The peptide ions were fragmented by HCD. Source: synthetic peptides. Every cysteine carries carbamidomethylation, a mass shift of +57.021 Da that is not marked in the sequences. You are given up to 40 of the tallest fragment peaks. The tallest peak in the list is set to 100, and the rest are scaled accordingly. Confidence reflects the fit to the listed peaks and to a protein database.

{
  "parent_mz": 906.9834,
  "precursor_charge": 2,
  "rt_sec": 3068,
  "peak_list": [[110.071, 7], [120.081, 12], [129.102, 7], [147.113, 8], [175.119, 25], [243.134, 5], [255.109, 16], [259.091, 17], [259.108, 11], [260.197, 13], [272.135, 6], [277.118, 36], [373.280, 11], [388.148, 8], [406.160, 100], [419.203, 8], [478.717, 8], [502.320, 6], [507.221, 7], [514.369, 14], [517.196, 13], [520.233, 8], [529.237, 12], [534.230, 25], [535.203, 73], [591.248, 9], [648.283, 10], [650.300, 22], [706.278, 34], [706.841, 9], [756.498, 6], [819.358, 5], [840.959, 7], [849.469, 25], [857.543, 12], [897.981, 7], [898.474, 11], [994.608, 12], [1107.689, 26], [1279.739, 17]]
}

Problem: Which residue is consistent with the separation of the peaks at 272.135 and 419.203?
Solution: The match is phenylalanine (F): gap 147.068, residue mass 147.068.

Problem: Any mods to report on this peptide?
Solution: No, there is none to report.

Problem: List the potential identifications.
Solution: DRFDGDIHTLELLLR (near certain)

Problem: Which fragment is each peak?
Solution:
Imm-H	110.071
Imm-F	120.081
y_1	175.119
internal LE	243.134
b_2-NH3	255.109
b_2	272.135
b_3	419.203
b_8^2	478.717
y_4	514.369
b_4-NH3	517.196
b_9-H2O^2	520.233
b_9^2	529.237
b_4	534.230
b_5	591.248
b_11^2	650.300
b_6	706.278
b_12^2	706.841
y_6	756.498
b_7	819.358
y_14-NH3^2	840.959
y_14^2	849.469
y_7	857.543
precursor-H2O^2	897.981
precursor-NH3^2	898.474
y_8	994.608
y_9	1107.689
y_11	1279.739

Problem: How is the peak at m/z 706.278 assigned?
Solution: At m/z 706.278 the ion is b_6, which denotes the first 6 residues (DRFDGD), charge 1+.

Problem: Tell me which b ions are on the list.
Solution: b2, b3, b4, b5, b6, b7, b8, b9, b11 and b12.

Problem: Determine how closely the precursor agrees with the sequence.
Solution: We calculate m/z 906.9838, so the error is -0.4 ppm.